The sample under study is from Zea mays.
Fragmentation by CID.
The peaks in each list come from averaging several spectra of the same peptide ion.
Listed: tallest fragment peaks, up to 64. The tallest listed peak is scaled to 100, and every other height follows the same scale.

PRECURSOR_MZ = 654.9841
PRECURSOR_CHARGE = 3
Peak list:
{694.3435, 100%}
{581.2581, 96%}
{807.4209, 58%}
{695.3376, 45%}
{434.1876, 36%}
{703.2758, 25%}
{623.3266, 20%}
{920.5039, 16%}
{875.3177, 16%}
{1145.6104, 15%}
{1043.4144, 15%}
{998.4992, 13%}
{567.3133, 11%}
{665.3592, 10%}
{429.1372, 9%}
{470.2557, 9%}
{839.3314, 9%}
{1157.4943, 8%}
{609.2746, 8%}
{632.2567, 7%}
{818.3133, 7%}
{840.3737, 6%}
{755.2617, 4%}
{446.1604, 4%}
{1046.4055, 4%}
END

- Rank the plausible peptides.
  GQMEAWDGPALLLFSDGR (confident, 99%)

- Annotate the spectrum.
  {"429.1372": "b4-NH3", "434.1876": "y4", "446.1604": "b4", "581.2581": "y5", "694.3435": "y6", "695.3376": "y6 13C", "703.2758": "b6", "807.4209": "y7", "818.3133": "b7", "875.3177": "b8", "920.5039": "y8", "1043.4144": "b10", "1145.6104": "y11"}

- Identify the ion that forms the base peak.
  Identity of m/z 694.3435: y6 - the last 6 residues (LFSDGR), charge 1+.

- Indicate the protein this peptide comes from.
  Ferredoxin-dependent glutamate synthase, chloroplastic (GLSF, P23225), residues 423 to 440.